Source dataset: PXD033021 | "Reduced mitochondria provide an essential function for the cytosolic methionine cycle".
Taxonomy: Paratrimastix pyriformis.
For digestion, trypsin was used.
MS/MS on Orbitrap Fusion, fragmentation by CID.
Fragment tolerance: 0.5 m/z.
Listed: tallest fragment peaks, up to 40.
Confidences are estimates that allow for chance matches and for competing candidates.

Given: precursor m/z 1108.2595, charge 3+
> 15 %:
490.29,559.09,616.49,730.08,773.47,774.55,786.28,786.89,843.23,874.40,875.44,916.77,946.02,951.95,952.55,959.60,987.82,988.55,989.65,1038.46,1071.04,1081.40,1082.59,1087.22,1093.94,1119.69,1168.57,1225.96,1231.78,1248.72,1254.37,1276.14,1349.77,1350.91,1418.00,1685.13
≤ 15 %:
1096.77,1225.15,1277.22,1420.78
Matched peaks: 773.47 -> y(5); 874.40 -> y(6); 988.55 -> y(7); 1119.69 -> y(8); 1248.72 -> y(9); 1349.77 -> y(10); 1420.78 -> y(11); 559.09 -> b(6)++; 1231.78 -> b(7); 616.49 -> b(7)++; 730.08 -> b(9)++; 786.89 -> b(10)++; 1685.13 -> b(11); 843.23 -> b(11)++; 916.77 -> b(12)++; 951.95 -> b(13)++; 987.82 -> b(14)++; 1038.46 -> b(15)++; 1168.57 -> b(17)++; 1225.15 -> b(18)++; 1276.14 -> b(19)++; 490.29 -> y(2) or b(2); 774.55 -> y(5) isotope; 875.44 -> y(6) isotope; 1350.91 -> y(10) isotope
Plausible peptides:
1) [+229.1629]-LFGK[+229.1629]PDDNLLIM[+15.9949]AATEMNTPADNK[+229.1629], 0.99
PTMs: a TMT 6/10/11-plex tag on the N-terminus, a TMT 6/10/11-plex tag on K4, oxidation on M12 and a TMT 6/10/11-plex tag on K24; Elemental formula: C137[13C]12H243N32[15N]3O45S2; Share of listed intensity explained: 67%; Backbone bonds with an ion: 13 of 23; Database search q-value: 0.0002